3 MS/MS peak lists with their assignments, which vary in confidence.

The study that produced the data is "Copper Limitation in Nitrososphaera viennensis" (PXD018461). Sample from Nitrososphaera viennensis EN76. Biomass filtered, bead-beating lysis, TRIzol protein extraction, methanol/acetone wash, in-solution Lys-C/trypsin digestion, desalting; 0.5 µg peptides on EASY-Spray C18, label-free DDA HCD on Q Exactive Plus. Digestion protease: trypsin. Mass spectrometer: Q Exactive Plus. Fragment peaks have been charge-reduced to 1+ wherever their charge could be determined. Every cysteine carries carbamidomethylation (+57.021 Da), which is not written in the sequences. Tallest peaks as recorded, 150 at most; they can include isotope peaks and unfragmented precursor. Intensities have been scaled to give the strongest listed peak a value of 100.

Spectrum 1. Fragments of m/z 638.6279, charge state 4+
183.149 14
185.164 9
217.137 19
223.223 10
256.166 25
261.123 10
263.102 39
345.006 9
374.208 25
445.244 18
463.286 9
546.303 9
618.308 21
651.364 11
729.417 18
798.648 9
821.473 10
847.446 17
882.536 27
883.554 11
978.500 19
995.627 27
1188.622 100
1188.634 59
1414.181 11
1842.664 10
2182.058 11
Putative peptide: LKPYLAPVLVGVLPLMTKDGLGEK, probability 90%
Theoretical neutral mass: 2550.4859 Da | Intensity explained: 50% | Cleavages seen: 9 of 23 | Protein's organism: Nitrososphaera viennensis | Residues whose order the peaks leave open: L1-V8, G11-V12, T17-K18, D19-K24
What each peak is: 256.166 [internal VGV]; 374.208 [internal PYL]; 445.244 [internal PYLA]; 546.303 [y10 2+]; 618.308 [y6]; 651.364 [y12 2+]; 729.417 [y14 2+]; 847.446 [y8]; 882.536 [b8]; 978.500 [y9]; 995.627 [b9]; 1188.634 [y11]

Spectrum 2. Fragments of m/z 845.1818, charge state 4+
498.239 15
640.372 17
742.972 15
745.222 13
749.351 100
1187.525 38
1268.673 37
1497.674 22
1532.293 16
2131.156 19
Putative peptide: IVEALGEEKADIILSDLAPNVSGMWEVDHAR, probability 60%
What each peak is: 498.239 [y4]; 749.351 [y13 2+]; 1187.525 [y10]; 1268.673 [b12]; 1497.674 [y13]

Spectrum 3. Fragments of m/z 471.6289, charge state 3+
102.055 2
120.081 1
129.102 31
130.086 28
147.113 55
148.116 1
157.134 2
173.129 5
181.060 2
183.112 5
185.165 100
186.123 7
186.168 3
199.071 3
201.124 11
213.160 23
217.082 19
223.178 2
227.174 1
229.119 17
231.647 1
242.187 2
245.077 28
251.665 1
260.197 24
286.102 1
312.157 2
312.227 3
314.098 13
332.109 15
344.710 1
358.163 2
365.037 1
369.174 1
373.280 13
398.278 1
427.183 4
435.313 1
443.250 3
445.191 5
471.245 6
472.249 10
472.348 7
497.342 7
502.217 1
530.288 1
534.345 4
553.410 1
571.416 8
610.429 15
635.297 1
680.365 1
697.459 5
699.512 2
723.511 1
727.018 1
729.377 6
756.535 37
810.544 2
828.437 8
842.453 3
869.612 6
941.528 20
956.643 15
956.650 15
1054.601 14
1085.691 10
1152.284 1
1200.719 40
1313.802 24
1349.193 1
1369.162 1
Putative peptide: VLDESLGKVVLIK, probability 99%
Theoretical neutral mass: 1411.8650 Da | Intensity explained: 82% | Cleavages seen: 12 of 12 | Protein's organism: Nitrososphaera viennensis | Residues whose order the peaks leave open: none
What each peak is: 102.055 [E immonium]; 129.102 [y1-H2O]; 130.086 [y1-NH3]; 147.113 [y1]; 148.116 [y1 M+1]; 173.129 [internal SL-CO]; 183.112 [internal SL-H2O]; 185.165 [a2]; 186.123 [internal GK]; 186.168 [a2 M+1]; 199.071 [internal ES-H2O]; 201.124 [internal SL]; 213.160 [b2]; 217.082 [internal ES]; 227.174 [internal LI]; 229.119 [internal LD]; 242.187 [y2-H2O]; 245.077 [internal DE]; 260.197 [y2]; 312.227 [internal VVL]; 314.098 [internal DES-H2O]; 332.109 [internal DES]; 358.163 [internal LDE]; 373.280 [y3]; 398.278 [internal LGKV]; 435.313 [y8 2+]; 445.191 [internal LDES]; 534.345 [y10-H2O 2+]; 571.416 [y5]; 699.512 [y6]; 756.535 [y7]; 869.612 [y8]; 941.528 [b9]; 956.650 [y9]; 1085.691 [y10]; 1200.719 [y11]; 1313.802 [y12]